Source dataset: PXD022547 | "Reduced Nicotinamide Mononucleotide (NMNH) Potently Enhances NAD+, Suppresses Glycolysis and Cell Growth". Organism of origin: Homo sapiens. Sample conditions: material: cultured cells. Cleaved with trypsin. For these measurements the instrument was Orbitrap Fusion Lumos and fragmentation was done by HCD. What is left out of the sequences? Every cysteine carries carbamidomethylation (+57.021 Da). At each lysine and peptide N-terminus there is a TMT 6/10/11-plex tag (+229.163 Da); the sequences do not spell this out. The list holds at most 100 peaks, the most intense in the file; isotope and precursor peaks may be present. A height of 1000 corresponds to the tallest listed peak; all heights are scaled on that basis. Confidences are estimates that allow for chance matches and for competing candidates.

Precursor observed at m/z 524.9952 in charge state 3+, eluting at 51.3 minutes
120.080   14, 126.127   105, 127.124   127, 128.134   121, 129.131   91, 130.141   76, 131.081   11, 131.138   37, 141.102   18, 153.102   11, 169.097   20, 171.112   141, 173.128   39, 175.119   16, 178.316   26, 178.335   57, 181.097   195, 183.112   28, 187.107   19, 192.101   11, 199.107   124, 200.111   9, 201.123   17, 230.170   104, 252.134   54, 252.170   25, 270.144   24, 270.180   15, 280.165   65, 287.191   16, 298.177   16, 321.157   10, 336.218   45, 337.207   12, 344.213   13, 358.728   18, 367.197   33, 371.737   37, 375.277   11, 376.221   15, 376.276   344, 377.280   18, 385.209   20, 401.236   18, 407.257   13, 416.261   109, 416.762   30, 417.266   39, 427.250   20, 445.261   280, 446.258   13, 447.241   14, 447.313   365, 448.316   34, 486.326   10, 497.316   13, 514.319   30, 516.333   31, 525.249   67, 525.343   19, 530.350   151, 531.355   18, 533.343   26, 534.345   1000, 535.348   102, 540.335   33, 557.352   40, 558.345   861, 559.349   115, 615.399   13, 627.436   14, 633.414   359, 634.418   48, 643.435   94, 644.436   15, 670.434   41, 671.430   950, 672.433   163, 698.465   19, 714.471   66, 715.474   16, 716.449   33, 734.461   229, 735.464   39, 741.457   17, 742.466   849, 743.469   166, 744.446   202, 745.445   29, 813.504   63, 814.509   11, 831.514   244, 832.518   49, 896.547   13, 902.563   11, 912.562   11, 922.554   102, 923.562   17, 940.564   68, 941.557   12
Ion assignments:
mz,ion
376.276,y1 +K
447.313,y2 +A
534.345,y3 +S
633.414,y4 +V
734.461,y5 +T
831.514,y6 +P
416.261,y6^2
287.191,b1 +G
344.213,b2 +G
445.261,b3 +T
558.345,b4 +I
671.430,b5 +L
742.466,b6 +A
940.564,b8 +PT
516.333,y3-H2O
615.399,y4-H2O
716.449,y5-H2O
358.728,y5-H2O^2
813.504,y6-H2O
407.257,y6-H2O^2
427.250,b3-H2O
540.335,b4-H2O
922.554,b8-H2O
530.350,a4
643.435,a5
714.471,a6
141.102,internal-AP-CO
169.097,internal-AP
171.112,internal-PT-CO
173.128,internal-TV-CO
181.097,internal-PT-H2O
183.112,internal-TV-H2O
187.107,internal-VS
199.107,internal-PT
201.123,internal-TV
252.134,internal-APT-H2O
270.144,internal-APT
280.165,internal-PTV-H2O
298.177,internal-PTV
385.209,internal-PTVS
230.170,cleaved tag
126.127,reporter
127.124,reporter
128.134,reporter
129.131,reporter
130.141,reporter
131.138,reporter
200.111,internal-PT M+1
377.280,y1 M+1
416.762,y6^2 M+1
448.316,y2 M+1
531.355,a4 M+1
535.348,y3 M+1
559.349,b4 M+1
634.418,y4 M+1
644.436,a5 M+1
672.433,b5 M+1
715.474,a6 M+1
735.464,y5 M+1
743.469,b6 M+1
814.509,y6-H2O M+1
832.518,y6 M+1
923.562,b8-H2O M+1
Plausible peptides:
#1 GGTILAPTVSAK: very high
PTMs: only the fixed ones
Chemical formula: C65[13C]8H127N15[15N]2O20
Calculated mass: 1571.9652 Da
Precursor error: -0.9 ppm
Bond coverage: 11 of 11
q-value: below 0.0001
Organism: Homo sapiens